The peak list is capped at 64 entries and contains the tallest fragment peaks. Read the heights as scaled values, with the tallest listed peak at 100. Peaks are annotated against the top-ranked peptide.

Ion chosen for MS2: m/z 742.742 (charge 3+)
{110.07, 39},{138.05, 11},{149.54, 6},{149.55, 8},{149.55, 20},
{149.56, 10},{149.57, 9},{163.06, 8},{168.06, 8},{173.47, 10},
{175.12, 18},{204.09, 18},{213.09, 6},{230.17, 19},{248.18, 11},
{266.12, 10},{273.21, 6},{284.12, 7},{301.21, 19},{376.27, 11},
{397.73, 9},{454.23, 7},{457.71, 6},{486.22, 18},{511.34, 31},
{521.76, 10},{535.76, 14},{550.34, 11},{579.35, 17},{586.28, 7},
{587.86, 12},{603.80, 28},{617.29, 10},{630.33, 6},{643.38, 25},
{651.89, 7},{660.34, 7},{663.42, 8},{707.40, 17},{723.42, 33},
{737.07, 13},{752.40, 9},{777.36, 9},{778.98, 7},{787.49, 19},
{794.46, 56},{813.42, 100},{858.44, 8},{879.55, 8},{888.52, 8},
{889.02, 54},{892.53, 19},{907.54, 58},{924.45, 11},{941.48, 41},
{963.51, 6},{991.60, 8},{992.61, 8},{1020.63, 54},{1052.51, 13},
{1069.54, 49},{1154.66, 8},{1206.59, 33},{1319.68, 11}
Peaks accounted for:
175.12 → y1
813.42 → y7
941.48 → y8
1069.54 → y9
1206.59 → y10
603.80 → y10^2
1319.68 → y11
660.34 → y11^2
752.40 → y13^2
858.44 → y15^2
963.51 → y17^2
301.21 → b1
511.34 → b3
723.42 → b5
794.46 → b6
907.54 → b7
1020.63 → b8
579.35 → b9^2
643.38 → b10^2
707.40 → b11^2
924.45 → y8-NH3
1052.51 → y9-NH3
273.21 → a1
879.55 → a7
737.07 → prec-NH3^3
213.09 → internal PD
266.12 → internal HQ
284.12 → internal PDA
110.07 → imm H
230.17 → cleaved tag
Ranking:
1. (+229.16)-APIPDAIIHQQPQAVQDR [0.99]
PTMs: a TMT 6/10/11-plex tag on the N-terminus | Molecular formula: C95[13C]4H161N28[15N]O29 | Backbone bonds with an ion: 10 of 17 | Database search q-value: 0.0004 | Neutral mass: 2225.204 Da

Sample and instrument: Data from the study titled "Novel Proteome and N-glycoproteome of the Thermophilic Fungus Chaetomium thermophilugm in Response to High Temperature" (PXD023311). organism=Thermochaetoides thermophila. Experimental condition: strain: CGMCC 3.17990; material: mycelium; medium: CCM medium; time: 3 days growth; temperature: 30, 50 and 55 °C mixed in one TMT set; fraction: 2. The enzyme used for digestion was trypsin. How were the spectra acquired? On Q Exactive Plus, using HCD.